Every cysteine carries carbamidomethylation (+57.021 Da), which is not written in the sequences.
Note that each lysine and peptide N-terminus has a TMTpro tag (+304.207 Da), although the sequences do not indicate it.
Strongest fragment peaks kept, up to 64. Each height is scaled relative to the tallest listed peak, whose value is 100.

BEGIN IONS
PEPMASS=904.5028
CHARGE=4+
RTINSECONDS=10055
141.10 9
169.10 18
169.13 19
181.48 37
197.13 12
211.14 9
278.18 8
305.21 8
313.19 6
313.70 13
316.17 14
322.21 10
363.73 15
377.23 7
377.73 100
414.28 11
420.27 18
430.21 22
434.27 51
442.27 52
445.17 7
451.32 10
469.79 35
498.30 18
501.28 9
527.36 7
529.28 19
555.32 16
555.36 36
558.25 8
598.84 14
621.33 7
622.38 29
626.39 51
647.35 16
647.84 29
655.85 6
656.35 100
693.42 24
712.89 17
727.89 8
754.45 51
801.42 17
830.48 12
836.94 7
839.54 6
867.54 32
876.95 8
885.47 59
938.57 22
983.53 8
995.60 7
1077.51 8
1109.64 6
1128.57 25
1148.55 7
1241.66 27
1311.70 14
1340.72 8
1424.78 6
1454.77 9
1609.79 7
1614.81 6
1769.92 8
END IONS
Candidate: no confident match

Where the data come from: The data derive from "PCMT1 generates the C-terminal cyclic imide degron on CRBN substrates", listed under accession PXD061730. The study covers Homo sapiens and Mus musculus. The study tests whether the enzyme PCMT1 forms the C-terminal cyclic imide degron recognised by cereblon (CRBN), and how PCMT1 and CRBN regulate substrates such as GLUL and PPA1. The deposited runs are high-pH fractions of one TMT-multiplexed proteome of hippocampus from wild-type and Crbn knockout mice, with 4 mice per genotype. Conditions of this sample: run type: fraction series; material: hippocampus; tmt channels: wild type and Crbn knockout mice (4 each); fraction: 10. Proteins were proteolysed with trypsin. Precursors were fragmented using HCD; instrument: Orbitrap Eclipse.